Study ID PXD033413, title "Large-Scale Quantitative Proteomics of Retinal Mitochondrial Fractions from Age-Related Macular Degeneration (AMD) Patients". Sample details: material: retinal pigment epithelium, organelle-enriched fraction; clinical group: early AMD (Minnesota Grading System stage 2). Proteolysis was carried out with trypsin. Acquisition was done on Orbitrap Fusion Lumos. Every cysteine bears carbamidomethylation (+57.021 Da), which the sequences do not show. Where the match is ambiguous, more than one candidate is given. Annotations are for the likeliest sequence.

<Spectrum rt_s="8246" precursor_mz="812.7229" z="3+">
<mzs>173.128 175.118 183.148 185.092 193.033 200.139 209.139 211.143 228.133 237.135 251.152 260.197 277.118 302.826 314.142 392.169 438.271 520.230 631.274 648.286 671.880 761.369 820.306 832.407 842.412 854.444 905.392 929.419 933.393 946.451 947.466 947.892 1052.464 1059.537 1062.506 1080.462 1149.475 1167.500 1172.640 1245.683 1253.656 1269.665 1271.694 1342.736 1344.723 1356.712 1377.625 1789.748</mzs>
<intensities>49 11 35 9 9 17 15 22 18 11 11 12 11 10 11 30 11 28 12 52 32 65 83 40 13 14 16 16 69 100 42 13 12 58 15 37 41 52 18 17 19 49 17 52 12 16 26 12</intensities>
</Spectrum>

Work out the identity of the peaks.
- y1, 175.12
- y3, 392.17
- y4, 520.23
- y5, 648.29
- y6, 761.37
- y7, 832.41
- y8, 946.45
- y9, 1059.54
- y11, 1269.67
- y12, 1356.71
- b7, 820.31
- b8, 933.39
- b9, 1080.46
- b10, 1167.50
- b12, 1377.63
- y8-NH3, 929.42
- b10-H2O, 1149.48
- a8, 905.39
- a9, 1052.46
- internal PL-CO, 183.15
- internal SP, 185.09
- internal LN-CO, 200.14
- internal PL, 211.14
- internal LN, 228.13
- internal QQG, 314.14
- internal PLLN, 438.27

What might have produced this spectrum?
HSTYDTDLFSPLLNAIQQGCR - 99%

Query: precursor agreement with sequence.
Against the calculated m/z of 812.7253, the error is -2.9 ppm.

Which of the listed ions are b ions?
b7, b8, b9, b10 and b12.